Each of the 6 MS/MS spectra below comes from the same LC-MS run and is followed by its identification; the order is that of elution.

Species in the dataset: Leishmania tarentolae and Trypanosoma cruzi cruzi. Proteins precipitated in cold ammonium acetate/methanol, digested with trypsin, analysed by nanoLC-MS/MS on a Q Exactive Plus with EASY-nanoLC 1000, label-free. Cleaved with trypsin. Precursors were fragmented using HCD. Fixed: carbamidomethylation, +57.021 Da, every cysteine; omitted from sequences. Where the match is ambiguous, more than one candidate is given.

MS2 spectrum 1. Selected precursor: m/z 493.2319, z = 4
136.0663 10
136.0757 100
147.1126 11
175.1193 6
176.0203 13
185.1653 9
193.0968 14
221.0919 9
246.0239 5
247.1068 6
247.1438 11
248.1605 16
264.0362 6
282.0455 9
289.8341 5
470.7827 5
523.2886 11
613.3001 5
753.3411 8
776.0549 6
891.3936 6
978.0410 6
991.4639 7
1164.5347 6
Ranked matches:
1. KYGYTQHTTHDDFQTK (confidence 0.90)
Peaks accounted for: y1 = 147.11; y2 = 248.16; y4 = 523.29; y6 = 753.34; b5 = 613.30; YG-CO internal = 193.10; YG internal = 221.09; immonium Y = 136.08

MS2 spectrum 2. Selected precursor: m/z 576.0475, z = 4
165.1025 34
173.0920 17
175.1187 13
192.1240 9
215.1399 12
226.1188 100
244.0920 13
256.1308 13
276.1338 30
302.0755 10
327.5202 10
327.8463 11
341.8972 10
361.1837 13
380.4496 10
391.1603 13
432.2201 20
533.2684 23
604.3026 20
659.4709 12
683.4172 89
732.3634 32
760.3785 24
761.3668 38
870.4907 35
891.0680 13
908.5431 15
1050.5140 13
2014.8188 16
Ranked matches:
1. LQAHIHAVPGTATNASGAATAGER (confidence 0.90)
Peaks accounted for: y1 = 175.12; y3 = 361.18; y4 = 432.22; y5 = 533.27; y6 = 604.30; y8 = 732.36; b8 = 870.49; PGT internal = 256.13

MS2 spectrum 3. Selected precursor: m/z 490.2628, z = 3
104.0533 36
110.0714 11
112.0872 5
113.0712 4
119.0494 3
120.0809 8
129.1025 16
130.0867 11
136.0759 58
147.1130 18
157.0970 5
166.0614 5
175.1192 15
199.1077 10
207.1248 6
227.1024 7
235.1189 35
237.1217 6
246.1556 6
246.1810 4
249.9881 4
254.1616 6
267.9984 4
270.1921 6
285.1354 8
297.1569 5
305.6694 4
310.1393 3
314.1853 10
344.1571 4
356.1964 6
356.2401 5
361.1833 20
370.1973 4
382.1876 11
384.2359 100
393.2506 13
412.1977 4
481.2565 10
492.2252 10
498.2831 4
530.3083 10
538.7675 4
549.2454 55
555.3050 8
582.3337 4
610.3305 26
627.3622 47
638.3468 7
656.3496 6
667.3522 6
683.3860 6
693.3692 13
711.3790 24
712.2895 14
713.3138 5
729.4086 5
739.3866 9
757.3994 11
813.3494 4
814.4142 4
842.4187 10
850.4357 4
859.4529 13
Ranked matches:
1. RLNPETMPHFVK (confidence 0.99)
Peaks accounted for: y1 = 147.11; y2 = 246.18; y3 = 393.25; y4 = 530.31; y5 = 627.36; y5^2+ = 314.19; y7 = 859.45; b2 = 270.19; b3 = 384.24; b5 = 610.33; b5^2+ = 305.67; b6 = 711.38; b6^2+ = 356.20; b7 = 842.42; b9^2+ = 538.77; y1-H2O = 129.10; y1-NH3 = 130.09; b5-NH3^2+ = 297.16; b6-H2O = 693.37; a3 = 356.24; a5 = 582.33; a6 = 683.39; PE-CO internal = 199.11; PH-CO internal = 207.12; PE internal = 227.10; PH internal = 235.12; HF internal = 285.14; PHF internal = 382.19; PHFV internal = 481.26; immonium M = 104.05; immonium H = 110.07; immonium R-NH3 = 112.09; immonium F = 120.08

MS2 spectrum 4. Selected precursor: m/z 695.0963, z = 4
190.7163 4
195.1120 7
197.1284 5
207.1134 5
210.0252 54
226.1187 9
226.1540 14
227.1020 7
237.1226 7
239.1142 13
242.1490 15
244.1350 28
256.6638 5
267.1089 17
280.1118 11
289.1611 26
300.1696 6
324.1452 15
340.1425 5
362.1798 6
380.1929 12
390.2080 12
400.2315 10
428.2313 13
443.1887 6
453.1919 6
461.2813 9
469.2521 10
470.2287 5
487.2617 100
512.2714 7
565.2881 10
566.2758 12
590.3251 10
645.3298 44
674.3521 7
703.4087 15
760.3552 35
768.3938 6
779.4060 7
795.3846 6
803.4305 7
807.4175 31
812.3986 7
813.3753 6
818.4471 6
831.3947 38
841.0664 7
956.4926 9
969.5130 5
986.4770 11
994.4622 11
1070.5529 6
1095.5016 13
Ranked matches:
1. GALWHEIPKQFHTHTYADGTPQSR (confidence 0.90)
Peaks accounted for: y3 = 390.21; y4 = 487.26; y4^2+ = 244.14; y6 = 645.33; y7 = 760.36; y8 = 831.39; y9 = 994.46; y10 = 1095.50; b3 = 242.15; b4 = 428.23; b5 = 565.29; b7 = 807.42; y4-H2O = 469.25; y4-NH3 = 470.23; y8-H2O = 813.38; a4 = 400.23; PQ internal = 226.12; PK internal = 226.15; HT internal = 239.11; HE internal = 267.11; LW internal = 300.17; WH internal = 324.15; HEI-H2O internal = 362.18; HEI internal = 380.19; LWHE internal = 566.28

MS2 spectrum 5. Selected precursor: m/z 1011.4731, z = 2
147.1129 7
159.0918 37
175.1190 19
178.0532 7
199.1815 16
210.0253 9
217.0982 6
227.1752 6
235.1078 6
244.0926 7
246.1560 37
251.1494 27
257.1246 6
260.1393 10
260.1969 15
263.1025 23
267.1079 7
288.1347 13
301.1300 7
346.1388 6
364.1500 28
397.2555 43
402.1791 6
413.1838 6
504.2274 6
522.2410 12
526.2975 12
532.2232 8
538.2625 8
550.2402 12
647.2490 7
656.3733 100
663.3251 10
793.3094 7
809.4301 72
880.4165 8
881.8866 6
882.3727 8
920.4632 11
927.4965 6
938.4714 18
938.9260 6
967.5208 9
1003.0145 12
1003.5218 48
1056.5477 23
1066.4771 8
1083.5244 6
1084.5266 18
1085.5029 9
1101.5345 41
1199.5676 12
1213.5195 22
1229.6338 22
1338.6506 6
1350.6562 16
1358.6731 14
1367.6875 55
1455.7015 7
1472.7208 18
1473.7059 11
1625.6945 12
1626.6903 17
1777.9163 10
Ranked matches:
1. FDTWNEKYEPWEHLK (confidence 0.99)
Peaks accounted for: y1 = 147.11; y2 = 260.20; y3 = 397.26; y4 = 526.30; y6 = 809.43; y7 = 938.47; y8 = 1101.53; y9 = 1229.63; y10 = 1358.67; y11 = 1472.72; b2 = 263.10; b3 = 364.15; b6 = 793.31; b9 = 1213.52; b12 = 1625.69; y7-H2O = 920.46; y8-H2O = 1083.52; y11-NH3 = 1455.70; b3-H2O = 346.14; b4-H2O = 532.22; b5-NH3 = 647.25; a2 = 235.11; NE internal = 244.09; HL internal = 251.15; TW-CO internal = 260.14; EH internal = 267.11; TW internal = 288.13; WN internal = 301.13; TWN internal = 402.18; EPW internal = 413.18; PWEH internal = 550.24; PWEHL internal = 663.33; immonium W = 159.09; b12 M+1 = 1626.69
Likely interfering peptide: QQLNALLADERDPLAEAR (2+, m/z 1012.03): y1 = 175.12; y2 = 246.16; b2 = 257.12; y6 = 656.37; y8 = 927.50; b9 = 967.52; y9 = 1056.55; b12 = 1367.69; b16 = 1777.92

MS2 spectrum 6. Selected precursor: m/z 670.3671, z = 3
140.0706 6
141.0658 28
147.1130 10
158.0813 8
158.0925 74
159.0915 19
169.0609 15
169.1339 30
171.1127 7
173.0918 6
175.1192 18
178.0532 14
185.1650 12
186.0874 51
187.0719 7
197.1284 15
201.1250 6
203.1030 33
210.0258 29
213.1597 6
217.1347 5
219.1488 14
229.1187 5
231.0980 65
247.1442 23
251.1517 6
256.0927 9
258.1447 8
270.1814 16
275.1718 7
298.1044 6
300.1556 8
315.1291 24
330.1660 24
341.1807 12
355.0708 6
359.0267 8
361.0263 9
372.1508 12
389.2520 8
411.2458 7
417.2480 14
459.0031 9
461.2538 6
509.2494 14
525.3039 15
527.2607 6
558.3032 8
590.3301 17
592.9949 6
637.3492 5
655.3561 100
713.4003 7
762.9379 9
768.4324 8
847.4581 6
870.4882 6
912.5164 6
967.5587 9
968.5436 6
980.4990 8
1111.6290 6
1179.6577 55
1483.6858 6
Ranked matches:
1. NAEGIVFVPDKALPPWQK (confidence 0.99)
Peaks accounted for: y1 = 147.11; y2 = 275.17; y3 = 461.25; y4 = 558.30; y5 = 655.36; y6 = 768.43; y8 = 967.56; y10 = 1179.66; y10^2+ = 590.33; y12^2+ = 713.40; y13^2+ = 762.94; y16^2+ = 912.52; b2 = 186.09; b3 = 315.13; b4 = 372.15; y2-NH3 = 258.14; b2-NH3 = 169.06; b3-NH3 = 298.10; a2 = 158.09; VP-CO internal = 169.13; GI internal = 171.11; IV-CO internal = 185.17; EG internal = 187.07; VP internal = 197.13; IV internal = 213.16; VF-CO internal = 219.15; VF internal = 247.14; GIV internal = 270.18; EGI internal = 300.16; PDK internal = 341.18; GIVF internal = 417.25; PPWQ internal = 509.25; PDKAL internal = 525.30; immonium W = 159.09